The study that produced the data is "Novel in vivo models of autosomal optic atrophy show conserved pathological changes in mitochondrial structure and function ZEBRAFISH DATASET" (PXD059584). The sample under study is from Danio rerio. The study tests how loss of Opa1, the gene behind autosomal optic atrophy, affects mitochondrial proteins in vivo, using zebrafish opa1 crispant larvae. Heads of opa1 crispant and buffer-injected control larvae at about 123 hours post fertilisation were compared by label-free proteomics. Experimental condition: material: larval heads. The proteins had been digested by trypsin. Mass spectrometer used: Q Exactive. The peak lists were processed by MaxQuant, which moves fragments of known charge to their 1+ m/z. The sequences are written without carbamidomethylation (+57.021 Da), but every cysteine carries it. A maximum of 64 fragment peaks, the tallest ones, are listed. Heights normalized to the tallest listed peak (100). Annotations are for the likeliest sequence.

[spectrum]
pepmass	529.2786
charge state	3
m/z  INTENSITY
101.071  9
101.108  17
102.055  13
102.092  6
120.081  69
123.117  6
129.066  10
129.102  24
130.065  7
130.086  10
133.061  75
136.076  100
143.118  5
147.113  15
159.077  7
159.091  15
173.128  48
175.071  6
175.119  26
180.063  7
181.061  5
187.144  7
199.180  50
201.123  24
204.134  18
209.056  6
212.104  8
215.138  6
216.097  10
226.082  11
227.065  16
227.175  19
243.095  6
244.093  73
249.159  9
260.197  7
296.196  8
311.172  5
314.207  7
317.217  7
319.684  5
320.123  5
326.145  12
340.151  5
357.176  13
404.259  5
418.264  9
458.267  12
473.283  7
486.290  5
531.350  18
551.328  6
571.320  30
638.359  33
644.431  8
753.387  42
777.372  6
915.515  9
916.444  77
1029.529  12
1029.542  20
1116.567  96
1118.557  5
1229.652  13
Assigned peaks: imm. Y = 136.076 | y9 = 1116.567 | y7 = 916.444 | b2 = 244.093 | imm. F = 120.081 | internal LI-CO = 199.180 | internal IS-CO = 173.128 | y6 = 753.387 | y5 = 638.359 | y1 = 175.119 | internal IS = 201.123 | y8 = 1029.542 | internal LI = 227.175 | imm. K = 101.108 | b2-NH3 = 227.065 | b3 = 357.176 | y10 = 1229.652 | b2-H2O = 226.082 | a2 = 216.097 | imm. Q = 101.071 | internal LIS-H2O = 296.196 | internal LIS = 314.207 | y4 = 551.328 | b3-NH3 = 340.151 | y5-NH3++ = 311.172 | y3 = 404.259 | y5++ = 319.684
First choice: DQLISLYDSFTKR (confidence 0.99)
PTMs: none
Monoisotopic mass: 1584.8148 Da
Precursor error: -0.5 ppm
Protein match: Apolipoprotein A-IV (apoa4b.1, Q3B7G4)
Location: 242-254
Precursor neutral mass: 1584.814 Da
Stretches of unproven order: D1-Q2, T11-K12